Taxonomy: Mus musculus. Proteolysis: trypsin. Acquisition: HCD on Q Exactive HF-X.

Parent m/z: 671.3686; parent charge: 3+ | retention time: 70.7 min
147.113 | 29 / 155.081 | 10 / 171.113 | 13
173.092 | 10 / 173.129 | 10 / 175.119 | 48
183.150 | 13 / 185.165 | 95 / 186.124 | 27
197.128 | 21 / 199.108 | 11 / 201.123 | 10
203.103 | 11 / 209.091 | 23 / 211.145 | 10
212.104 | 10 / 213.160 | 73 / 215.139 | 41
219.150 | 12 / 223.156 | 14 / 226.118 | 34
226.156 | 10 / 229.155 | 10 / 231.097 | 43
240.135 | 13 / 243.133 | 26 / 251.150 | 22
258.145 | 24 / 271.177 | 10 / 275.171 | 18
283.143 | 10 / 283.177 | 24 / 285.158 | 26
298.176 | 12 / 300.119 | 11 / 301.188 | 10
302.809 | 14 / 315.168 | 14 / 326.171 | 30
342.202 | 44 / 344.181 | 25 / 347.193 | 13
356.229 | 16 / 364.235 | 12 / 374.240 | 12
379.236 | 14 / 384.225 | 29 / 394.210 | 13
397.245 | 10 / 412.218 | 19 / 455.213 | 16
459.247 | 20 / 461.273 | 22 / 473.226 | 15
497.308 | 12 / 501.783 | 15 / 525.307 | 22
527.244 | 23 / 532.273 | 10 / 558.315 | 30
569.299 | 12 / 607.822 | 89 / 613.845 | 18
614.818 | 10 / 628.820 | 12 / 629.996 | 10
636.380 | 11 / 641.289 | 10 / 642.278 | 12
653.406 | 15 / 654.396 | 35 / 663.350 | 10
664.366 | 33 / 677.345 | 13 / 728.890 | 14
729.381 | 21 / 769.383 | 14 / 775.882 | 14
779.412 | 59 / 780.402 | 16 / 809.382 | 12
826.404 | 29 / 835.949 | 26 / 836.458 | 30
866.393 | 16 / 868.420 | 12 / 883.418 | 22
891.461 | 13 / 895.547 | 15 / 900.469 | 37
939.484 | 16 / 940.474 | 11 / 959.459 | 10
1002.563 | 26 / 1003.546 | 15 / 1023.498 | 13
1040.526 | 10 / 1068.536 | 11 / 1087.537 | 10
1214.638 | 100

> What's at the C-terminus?
Lysine, written K.

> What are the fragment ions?
1214.638: y11, 185.165: a2, 607.822: y11(2+), 213.160: b2, 779.412: y14(2+), 342.202: b3, 900.469: y16(2+), 664.366: y12(2+), 836.458: y15(2+) isotope, 326.171: int(LPD), 147.113: y1, 835.949: y15(2+), 1002.563: y9, 344.181: int(EIT), 258.145: y2-H2O, 455.213: int(ELPD), 501.783: y9(2+), 473.226: int(EITE), 728.890: y13(2+), 891.461: y16-H2O(2+), 347.193: y3

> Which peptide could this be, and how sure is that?
VLEITELPDGITRVEAEK 99%

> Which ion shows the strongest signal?
The ion at m/z 1214.638 is y11, corresponding to the last 11 residues (PDGITRVEAEK), charge 1+.

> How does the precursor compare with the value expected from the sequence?
Theoretical m/z 671.3685; mass error +0.1 ppm.

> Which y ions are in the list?
y1, y3, y9, y11, y12, y13, y14, y15 and y16.